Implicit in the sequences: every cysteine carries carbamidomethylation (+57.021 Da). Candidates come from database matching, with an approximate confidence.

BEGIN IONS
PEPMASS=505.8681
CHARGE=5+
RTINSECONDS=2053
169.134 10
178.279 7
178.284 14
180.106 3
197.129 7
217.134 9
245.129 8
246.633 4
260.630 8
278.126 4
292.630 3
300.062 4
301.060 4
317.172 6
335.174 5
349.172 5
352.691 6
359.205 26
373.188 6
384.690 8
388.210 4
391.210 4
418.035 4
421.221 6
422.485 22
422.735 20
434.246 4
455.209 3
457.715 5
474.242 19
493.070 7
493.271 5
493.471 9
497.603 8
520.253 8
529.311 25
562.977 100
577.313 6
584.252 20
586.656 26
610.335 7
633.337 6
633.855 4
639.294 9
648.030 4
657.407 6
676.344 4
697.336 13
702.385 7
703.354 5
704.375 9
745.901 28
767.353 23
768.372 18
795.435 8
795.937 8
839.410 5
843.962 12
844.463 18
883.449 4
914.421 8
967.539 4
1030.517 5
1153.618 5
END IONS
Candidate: M(+15.99)GHIELAAPVSHIWYFKGIPSR
How sure: 99%
Modifications: oxidation on M1; Elemental formula: C118H177N31O29S; Cleavages seen: 14 of 21; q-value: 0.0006; Residues whose order the peaks leave open: M1-I4, Y15-F16, G18-I19, P20-R22
Assigned peaks: {"169.134": "int(PV-28)", "180.106": "y3(2+)", "197.129": "int(PV)", "278.126": "b3-64", "292.630": "b5(2+)", "349.172": "b6(2+)", "359.205": "y3", "384.690": "b7(2+)", "391.210": "b4-64", "421.221": "int(PVSH)", "455.209": "b4", "493.070": "prec-64(5+)", "493.271": "prec-64(5+)+i", "493.471": "prec-64(5+)+2i", "497.603": "y12(3+)", "520.253": "b5-64", "529.311": "y5", "562.977": "y14(3+)", "577.313": "y9(2+)", "584.252": "b5", "586.656": "y15(3+)", "610.335": "y16(3+)", "633.337": "b6-64", "633.855": "y10(2+)", "648.030": "y17(3+)", "657.407": "y6", "697.336": "b6", "702.385": "y11(2+)", "704.375": "b7-64", "745.901": "y12(2+)", "768.372": "b7", "795.435": "y13(2+)", "795.937": "y13(2+)+i", "839.410": "b8", "843.962": "y14(2+)", "844.463": "y14(2+)+i", "967.539": "y8", "1153.618": "y9"}

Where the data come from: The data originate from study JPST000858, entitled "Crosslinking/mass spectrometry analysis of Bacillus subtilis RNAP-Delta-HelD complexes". Experimental condition: organism: Bacillus subtilis; material: purified RNA polymerase complex; genotype: RNAP from helD and rpoE (delta) deletion strain; treatment: delta and HelD added; extract: SEC-enriched crosslinked peptides; fraction: SEC fraction 6. Digestion enzyme: trypsin. MS used: Orbitrap Fusion Lumos.